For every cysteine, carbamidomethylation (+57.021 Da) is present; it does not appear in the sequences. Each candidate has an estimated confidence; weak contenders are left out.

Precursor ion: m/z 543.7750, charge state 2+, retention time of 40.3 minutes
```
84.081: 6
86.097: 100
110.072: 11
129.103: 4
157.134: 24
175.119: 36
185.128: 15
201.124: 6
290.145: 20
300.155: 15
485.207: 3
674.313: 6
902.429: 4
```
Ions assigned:
175.119	y1
290.145	y2
674.313	y6
902.429	y8
185.128	b2
300.155	b3
157.134	a2
86.097	imm(L/I)
Peptide: IADIATPDDR
How sure: very high, 99%
Mods: none
Precursor error: +0.1 ppm
Backbone bonds with an ion: 5 of 9
Precursor neutral mass: 1085.535 Da
Residues the ladder does not order: I1-A2, A5-D8

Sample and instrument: The sample is from Microbacterium sp. LEw-1055. Shotgun proteomics of the bacterium Microbacterium lemovicicum Viu22 exposed to 10 µM uranyl nitrate versus an untreated control, sampled at 30 min, 4 h and 24 h. Proteins were identified against a database derived from the strain's complete genome. Conditions of this sample: strain: Viu22. Enzymatic digestion was performed using trypsin. Spectra from Q Exactive HF.